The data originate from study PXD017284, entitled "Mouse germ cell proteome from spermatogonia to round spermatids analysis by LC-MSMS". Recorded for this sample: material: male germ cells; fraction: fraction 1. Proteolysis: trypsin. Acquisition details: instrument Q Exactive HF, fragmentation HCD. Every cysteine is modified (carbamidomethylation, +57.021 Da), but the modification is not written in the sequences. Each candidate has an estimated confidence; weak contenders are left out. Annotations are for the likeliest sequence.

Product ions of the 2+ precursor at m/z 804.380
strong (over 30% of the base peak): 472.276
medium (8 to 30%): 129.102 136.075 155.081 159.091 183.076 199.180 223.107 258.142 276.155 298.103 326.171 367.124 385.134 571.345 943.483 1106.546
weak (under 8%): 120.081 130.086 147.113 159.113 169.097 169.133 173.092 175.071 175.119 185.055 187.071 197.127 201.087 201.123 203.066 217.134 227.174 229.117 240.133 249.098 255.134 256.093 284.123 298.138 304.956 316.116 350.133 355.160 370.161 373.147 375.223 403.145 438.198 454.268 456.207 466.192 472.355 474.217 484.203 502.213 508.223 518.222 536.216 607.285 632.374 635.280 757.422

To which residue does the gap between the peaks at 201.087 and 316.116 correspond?
Observed difference: 115.029. Matching residue: aspartate (D). Residue mass: 115.027.

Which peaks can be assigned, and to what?
mz,ion
129.102,y1-H2O
130.086,y1-NH3
136.075,immonium Y
147.113,y1
159.091,immonium W
169.133,int VP-CO
173.092,a2
175.071,int DS-CO
183.076,b2-H2O
185.055,int DS-H2O
187.071,int AD
197.127,int VP
201.087,b2
201.123,int VE-CO
203.066,int DS
229.117,int VE
258.142,y2-H2O
276.155,y2
298.103,b3-H2O
316.116,b3
326.171,int PVE
350.133,int YGE
373.147,int GEW
375.223,y3
385.134,b4-H2O
403.145,b4
454.268,y4-H2O
472.276,y4
474.217,a5
484.203,b5-H2O
502.213,b5
536.216,int YGEW
571.345,y5
757.422,y6
943.483,y8
1106.546,y9

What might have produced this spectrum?
EADSVYGEWVPVEK [99%]

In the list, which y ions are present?
y1, y2, y3, y4, y5, y6, y8 and y9.

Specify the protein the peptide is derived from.
Protein SON (Son, Q9QX47), residues 2205 to 2218.

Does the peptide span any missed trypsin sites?
Zero.

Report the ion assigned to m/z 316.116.
m/z 316.116 is assigned as b3, that is, the first 3 residues (EAD), charge 1+.